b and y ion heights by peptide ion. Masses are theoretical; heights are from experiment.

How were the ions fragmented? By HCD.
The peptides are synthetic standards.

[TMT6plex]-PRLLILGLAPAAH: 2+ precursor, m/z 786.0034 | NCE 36
156.077, 100% <y1>
227.114, 33% <y2>
298.151, 6% <y3>
395.204, 37% <y4>
466.241, 5% <y5>
468.334, 3% <b6^2>
483.324, 2% <b2>
496.845, 16% <b7^2>
553.387, 20% <b8^2>
588.905, 34% <b9^2>
596.408, 1% <b3>
637.432, 3% <b10^2>
672.950, 9% <b11^2>
708.469, 3% <b12^2>
709.492, 2% <b4>
822.576, 3% <b5>
935.660, 3% <b6>
992.682, 11% <b7>
1105.766, 11% <b8>
1176.803, 23% <b9>
1344.893, 6% <b11>
1415.930, 9% <b12>

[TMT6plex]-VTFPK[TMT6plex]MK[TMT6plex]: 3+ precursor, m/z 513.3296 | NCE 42
329.239, 83% <b1>
376.276, 55% <y1>
430.286, 74% <b2>
432.791, 4% <y3^2>
481.317, 100% <y4^2>
507.316, 48% <y2>
516.336, 15% <b5^2>
554.851, 33% <y5^2>
577.355, 47% <b3>
581.857, 7% <b6^2>
605.375, 54% <y6^2>
674.407, 2% <b4>
864.574, 6% <y3>
961.627, 23% <y4>
1108.695, 3% <y5>
1209.743, 4% <y6>

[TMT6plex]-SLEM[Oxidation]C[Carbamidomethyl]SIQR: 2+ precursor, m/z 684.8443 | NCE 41
175.119, 100% <y1>
303.178, 15% <y2>
317.202, 58% <b1>
416.262, 11% <y3>
430.286, 44% <b2>
503.294, 36% <y4>
559.329, 89% <b3>
663.324, 23% <y5>
706.364, 9% <b4>
810.360, 2% <y6>
866.395, 4% <b5>
953.427, 5% <b6>
1066.511, 1% <b7>

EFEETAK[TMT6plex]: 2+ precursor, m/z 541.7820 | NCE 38
277.118, 23% <b2>
376.276, 96% <y1>
406.161, 6% <b3>
447.313, 100% <y2>
548.361, 96% <y3>
677.403, 49% <y4>
806.446, 29% <y5>

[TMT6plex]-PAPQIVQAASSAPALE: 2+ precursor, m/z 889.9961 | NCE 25
261.145, 14% <y2>
398.260, 5% <b2>
429.234, 100% <y4>
500.271, 11% <y5>
674.336, 2% <y7>
736.456, 7% <b5>
835.524, 11% <b6>
963.582, 7% <b7>
1034.620, 7% <b8>
1105.657, 11% <b9>
1192.689, 5% <b10>
1279.721, 7% <b11>
1350.758, 36% <b12>

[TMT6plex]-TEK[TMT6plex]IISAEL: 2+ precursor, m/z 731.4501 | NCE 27
261.145, 2% <y2>
331.218, 3% <b1>
419.214, 1% <y4>
460.260, 5% <b2>
465.805, 14% <b4^2>
522.347, 43% <b5^2>
532.298, 1% <y5>
565.863, 23% <b6^2>
601.381, 33% <b7^2>
665.903, 100% <b8^2>
817.518, 1% <b3>
930.602, 2% <b4>
1002.640, 3% <y7>
1043.687, 3% <b5>
1131.682, 2% <y8>

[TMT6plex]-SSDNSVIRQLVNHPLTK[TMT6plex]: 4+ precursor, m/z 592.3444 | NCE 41
317.202, 5% <b1>
344.234, 14% <y4^2>
376.276, 38% <y1>
477.323, 95% <y2>
519.261, 23% <b3>
544.799, 7% <b8^2>
590.407, 52% <y3>
608.828, 19% <b9^2>
633.304, 6% <b4>
665.370, 27% <b10^2>
687.460, 51% <y4>
714.904, 31% <b11^2>
720.336, 8% <b5>
771.925, 100% <b12^2>
819.405, 9% <b6>
840.455, 14% <b13^2>
932.489, 4% <b7>
1025.584, 3% <y16^2>

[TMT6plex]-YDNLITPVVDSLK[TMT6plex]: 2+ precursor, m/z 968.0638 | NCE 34
376.276, 59% <y1>
393.234, 23% <b1>
489.360, 16% <y2>
508.260, 80% <b2>
576.392, 100% <y3>
622.303, 67% <b3>
691.419, 30% <y4>
735.387, 98% <b4>
790.487, 22% <y5>
848.472, 83% <b5>
889.556, 6% <y6>
949.519, 62% <b6>
986.608, 97% <y7>
1046.572, 3% <b7>
1087.656, 55% <y8>
1145.640, 12% <b8>
1200.740, 24% <y9>
1244.709, 6% <b9>
1313.824, 7% <y10>
1359.736, 19% <b10>
1427.867, 14% <y11>
1446.768, 3% <b11>
1542.894, 8% <y12>
1559.852, 3% <b12>

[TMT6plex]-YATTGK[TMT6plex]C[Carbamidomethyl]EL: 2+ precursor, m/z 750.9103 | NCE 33
393.234, 73% <b1>
464.271, 54% <b2>
540.826, 32% <b6^2>
565.318, 33% <b3>
620.842, 23% <b7^2>
666.366, 17% <b4>
685.363, 100% <b8^2>
723.387, 8% <b5>
778.433, 9% <y4>
835.455, 33% <y5>
936.502, 27% <y6>
1037.550, 46% <y7>
1108.587, 63% <y8>

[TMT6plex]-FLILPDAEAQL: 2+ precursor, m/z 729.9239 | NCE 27
260.160, 20% <y2>
331.198, 7% <y3>
377.239, 1% <b1>
490.323, 6% <b2>
603.407, 25% <b3>
716.491, 100% <b4>
743.357, 7% <y7>
856.441, 2% <y8>
928.570, 13% <b6>
999.608, 12% <b7>
1128.650, 17% <b8>
1199.687, 19% <b9>

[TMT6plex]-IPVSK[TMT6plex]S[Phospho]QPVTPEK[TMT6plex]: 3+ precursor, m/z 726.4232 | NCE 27
343.254, 100% <b1>
376.276, 14% <y1>
450.274, 4% <y6^2>
492.336, 8% <b5^2>
539.375, 4% <b3>
575.836, 8% <b6^2>
602.371, 35% <y3>
626.407, 3% <b4>
639.865, 15% <b7^2>
703.419, 23% <y4>
737.925, 22% <b9^2>
788.449, 7% <b10^2>
819.947, 4% <y10^2>
899.540, 33% <y6>
918.008, 60% <y12^2>
1027.599, 9% <y7>

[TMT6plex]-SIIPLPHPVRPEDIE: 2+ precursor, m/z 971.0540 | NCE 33
317.202, 24% <b1>
430.286, 81% <b2>
543.370, 83% <b3>
602.267, 3% <y5>
640.423, 3% <b4>
670.424, 16% <b10^2>
699.872, 3% <y12^2>
753.507, 19% <b5>
756.414, 2% <y13^2>
783.472, 9% <b12^2>
840.985, 59% <b13^2>
897.527, 8% <b14^2>
954.489, 22% <y8>
987.619, 10% <b7>
1091.548, 3% <y9>
1188.601, 28% <y10>
1398.738, 100% <y12>
1511.822, 12% <y13>
1624.906, 4% <y14>